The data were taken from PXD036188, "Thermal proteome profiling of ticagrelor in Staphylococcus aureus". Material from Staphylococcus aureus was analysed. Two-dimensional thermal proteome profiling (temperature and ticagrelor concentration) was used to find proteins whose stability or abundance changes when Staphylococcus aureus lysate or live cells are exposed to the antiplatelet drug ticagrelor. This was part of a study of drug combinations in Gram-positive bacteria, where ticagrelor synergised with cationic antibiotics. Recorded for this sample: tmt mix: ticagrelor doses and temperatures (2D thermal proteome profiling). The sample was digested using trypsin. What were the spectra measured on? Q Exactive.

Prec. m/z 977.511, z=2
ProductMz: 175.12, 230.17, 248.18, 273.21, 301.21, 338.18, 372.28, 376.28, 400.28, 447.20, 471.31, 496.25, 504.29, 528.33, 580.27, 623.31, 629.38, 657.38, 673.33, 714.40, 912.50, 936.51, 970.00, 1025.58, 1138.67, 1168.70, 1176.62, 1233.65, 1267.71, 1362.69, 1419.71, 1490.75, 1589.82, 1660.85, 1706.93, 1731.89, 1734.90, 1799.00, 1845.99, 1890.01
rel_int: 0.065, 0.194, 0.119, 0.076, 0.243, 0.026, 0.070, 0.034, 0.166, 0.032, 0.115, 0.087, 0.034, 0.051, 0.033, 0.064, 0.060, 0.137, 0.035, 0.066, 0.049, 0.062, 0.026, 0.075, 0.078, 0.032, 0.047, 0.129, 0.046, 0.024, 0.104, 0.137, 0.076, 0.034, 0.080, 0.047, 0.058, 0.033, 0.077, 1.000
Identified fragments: 301.21 [b1]; 230.17 [cleaved tag]; 400.28 [b2]; 657.38 [b5]; 1490.75 [y14-CH4SO]; 1233.65 [y11-CH4SO]; 471.31 [b3]; 1419.71 [y13-CH4SO]; 1138.67 [b10]; 1589.82 [y15-CH4SO]; 273.21 [a1]; 1025.58 [b9]; 372.28 [a2]; 714.40 [b6]; 175.12 [y1]; 623.31 [y5-CH4SO]; 629.38 [a5]; 528.33 [b4]; 912.50 [b8]; 1176.62 [y10-CH4SO]; 1267.71 [b11]; 338.18 [y2]; 1362.69 [y12-CH4SO]
Leading candidate: (tmt)-AVAGEGPTLIETM(ox)TYR
Posterior probability: 0.99
Competing matches: -
Elemental formula: C82[13C]4H141N20[15N]O28S
Calculated monoisotopic mass: 1953.0080 Da
Bonds covered: 12 of 15
Protein's organism: Staphylococcus aureus
Precursor neutral mass: 1953.007 Da
Order not shown by the fragments: P7-T8, T12-T14